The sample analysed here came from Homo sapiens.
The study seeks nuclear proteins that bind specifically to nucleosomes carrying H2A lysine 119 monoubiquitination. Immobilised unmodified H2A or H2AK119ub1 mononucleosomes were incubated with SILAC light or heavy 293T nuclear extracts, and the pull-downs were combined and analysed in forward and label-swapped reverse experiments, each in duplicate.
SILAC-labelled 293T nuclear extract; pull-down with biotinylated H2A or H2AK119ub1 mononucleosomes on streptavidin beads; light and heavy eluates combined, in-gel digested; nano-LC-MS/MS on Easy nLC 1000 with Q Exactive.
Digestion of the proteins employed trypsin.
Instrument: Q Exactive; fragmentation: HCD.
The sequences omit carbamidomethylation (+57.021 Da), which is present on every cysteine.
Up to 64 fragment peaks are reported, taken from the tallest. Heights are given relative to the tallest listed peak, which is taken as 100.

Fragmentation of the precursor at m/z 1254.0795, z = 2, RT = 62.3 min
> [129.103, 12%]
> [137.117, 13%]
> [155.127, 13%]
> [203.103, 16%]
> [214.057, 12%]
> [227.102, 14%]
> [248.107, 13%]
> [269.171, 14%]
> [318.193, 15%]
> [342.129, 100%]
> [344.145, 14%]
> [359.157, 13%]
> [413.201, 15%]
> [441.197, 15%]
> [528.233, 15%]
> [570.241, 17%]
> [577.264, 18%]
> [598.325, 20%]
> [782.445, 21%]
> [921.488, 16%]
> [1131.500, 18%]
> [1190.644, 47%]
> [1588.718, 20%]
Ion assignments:
- 137.117: y1-H2O
- 155.127: y1
- 269.171: y2
- 342.129: int(PED)
- 344.145: int(EDV)
- 413.201: b4
- 441.197: int(PEDV)
- 528.233: b5
- 570.241: int(PEDVE)
- 598.325: y5
- 782.445: y7
Likeliest peptide: VSPEDVEYFNCQQELASELNK[Label:13C(6)15N(2)] (confidence 90%)
Intensity explained: 55%
Bonds covered: 6 of 20
Source protein: Chromodomain-helicase-DNA-binding protein 2 (CHD2, O14647)
Location: 355-375
Taxon: Homo sapiens